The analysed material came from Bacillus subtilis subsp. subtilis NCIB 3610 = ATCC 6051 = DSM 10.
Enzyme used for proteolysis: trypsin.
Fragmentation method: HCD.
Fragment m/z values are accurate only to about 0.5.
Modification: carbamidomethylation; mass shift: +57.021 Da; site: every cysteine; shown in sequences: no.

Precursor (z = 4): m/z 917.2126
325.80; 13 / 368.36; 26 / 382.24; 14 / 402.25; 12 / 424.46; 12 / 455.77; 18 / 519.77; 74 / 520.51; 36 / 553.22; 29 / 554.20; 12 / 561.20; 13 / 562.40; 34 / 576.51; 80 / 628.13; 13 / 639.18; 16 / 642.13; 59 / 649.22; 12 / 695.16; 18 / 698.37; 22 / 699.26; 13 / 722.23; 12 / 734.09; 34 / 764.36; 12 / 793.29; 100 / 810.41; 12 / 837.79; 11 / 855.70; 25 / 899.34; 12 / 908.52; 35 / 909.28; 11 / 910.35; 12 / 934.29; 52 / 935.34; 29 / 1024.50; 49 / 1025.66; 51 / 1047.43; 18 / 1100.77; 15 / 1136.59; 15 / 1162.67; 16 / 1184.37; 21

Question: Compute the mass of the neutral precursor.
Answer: (m/z − 1.00728) × 4 = 3664.821 Da.

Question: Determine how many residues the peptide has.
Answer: Residues: 32.

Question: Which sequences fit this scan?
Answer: SRATHPLFQIMLAFQNTPDAELHLPDMESSLR, probability 0.99

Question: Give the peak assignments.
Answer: b6²⁺ at 325.80; b7²⁺ at 382.24; b8²⁺ at 455.77; b9²⁺ at 519.77; b5 at 553.22; b5+i at 554.20; b10²⁺ at 576.51; b11²⁺ or y17³⁺ at 642.13; y11²⁺ at 649.22; b12²⁺ at 698.37; y6 at 722.23; b13²⁺ or y19³⁺ at 734.09; b8 at 910.35; y8 at 934.29; y8+i at 935.34; y9 at 1047.43; y19²⁺ at 1100.77; y10 at 1184.37

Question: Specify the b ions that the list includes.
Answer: b5, b6, b7, b8, b9, b10 and b12.